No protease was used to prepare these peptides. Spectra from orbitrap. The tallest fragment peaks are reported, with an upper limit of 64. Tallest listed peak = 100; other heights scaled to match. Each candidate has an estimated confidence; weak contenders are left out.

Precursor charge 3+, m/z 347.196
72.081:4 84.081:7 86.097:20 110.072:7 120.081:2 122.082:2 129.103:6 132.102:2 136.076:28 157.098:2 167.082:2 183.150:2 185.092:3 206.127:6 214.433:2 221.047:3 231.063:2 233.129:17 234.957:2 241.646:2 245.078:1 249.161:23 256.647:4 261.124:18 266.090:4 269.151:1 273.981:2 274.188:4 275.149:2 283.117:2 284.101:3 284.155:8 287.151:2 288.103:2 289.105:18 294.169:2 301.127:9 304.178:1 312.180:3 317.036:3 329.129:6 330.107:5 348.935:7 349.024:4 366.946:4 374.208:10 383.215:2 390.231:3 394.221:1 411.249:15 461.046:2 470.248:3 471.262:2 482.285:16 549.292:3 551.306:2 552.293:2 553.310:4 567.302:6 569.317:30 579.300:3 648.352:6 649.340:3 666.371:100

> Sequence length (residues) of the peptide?
9 amino acid residues.

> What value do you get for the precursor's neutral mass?
1038.566 Da [(m/z − 1.00728) × 3].

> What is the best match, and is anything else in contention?
PYLPSAHRV
ID confidence: 99%

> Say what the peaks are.
- 72.081: immonium V
- 86.097: immonium L/I
- 110.072: immonium H
- 136.076: immonium Y
- 157.098: internal-PS-CO
- 167.082: internal-PS-H2O
- 185.092: internal-PS
- 206.127: y(3)++
- 233.129: a(2)+
- 241.646: y(4)++
- 261.124: b(2)+
- 274.188: y(2)+
- 294.169: internal-HR
- 374.208: b(3)+
- 390.231: y(7)++
- 394.221: y(3)-NH3+
- 411.249: y(3)+
- 471.262: b(4)+
- 482.285: y(4)+
- 549.292: internal-PSAHR
- 551.306: y(5)-H2O+
- 552.293: y(5)-NH3+
- 569.317: y(5)+
- 649.340: y(6)-NH3+
- 666.371: y(6)+